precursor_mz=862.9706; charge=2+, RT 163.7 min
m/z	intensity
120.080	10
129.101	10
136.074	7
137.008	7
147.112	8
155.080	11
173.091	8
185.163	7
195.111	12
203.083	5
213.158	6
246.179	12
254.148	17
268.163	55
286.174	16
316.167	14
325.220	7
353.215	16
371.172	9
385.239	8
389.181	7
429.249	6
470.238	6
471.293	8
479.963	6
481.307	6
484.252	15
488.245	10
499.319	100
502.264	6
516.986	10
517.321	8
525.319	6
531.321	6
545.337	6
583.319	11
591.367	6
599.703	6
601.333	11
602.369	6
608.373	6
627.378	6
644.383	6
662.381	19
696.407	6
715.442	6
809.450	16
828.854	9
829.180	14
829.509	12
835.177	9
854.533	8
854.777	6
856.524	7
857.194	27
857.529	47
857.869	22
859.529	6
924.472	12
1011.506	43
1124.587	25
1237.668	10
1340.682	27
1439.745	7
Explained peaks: 147.112 -> y1 +K, 246.179 -> y2 +V, 499.319 -> y5 +PGV, 662.381 -> y6 +Y, 809.450 -> y7 +F, 924.472 -> y8 +D, 1011.506 -> y9 +S, 1124.587 -> y10 +I, 1237.668 -> y11 +L, 1340.682 -> y12 +C, 1439.745 -> y13 +V, 173.091 -> b2 +AT, 286.174 -> b3 +L, 385.239 -> b4 +V, 488.245 -> b5 +C, 601.333 -> b6 +L, 129.101 -> y1-H2O, 155.080 -> b2-H2O, 268.163 -> b3-H2O, 470.238 -> b5-H2O, 583.319 -> b6-H2O, 696.407 -> b7-H2O, 185.163 -> int(LV-CO), 203.083 -> int(VC), 213.158 -> int(LV), 254.148 -> int(PGV), 316.167 -> int(LVC), 353.215 -> int(PGVV), 429.249 -> int(LVCL), 120.080 -> imm(F), 136.074 -> imm(Y)
Plausible peptides:
#1 ATLVCLISDFYPGVVK | secure
Modifications: none; Monoisotopic mass: 1723.9219 Da; Precursor error: +2.8 ppm; Intensity explained: 61%

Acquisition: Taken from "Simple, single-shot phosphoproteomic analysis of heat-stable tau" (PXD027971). Organisms in this study: Macaca mulatta and Rattus norvegicus. Sample conditions: material: dorsolateral prefrontal cortex; time: 15.5 years of age; age group: young; extract: heat-stable fraction, total lysate (unenriched). Enzyme used for proteolysis: trypsin. Spectra were acquired on Q Exactive.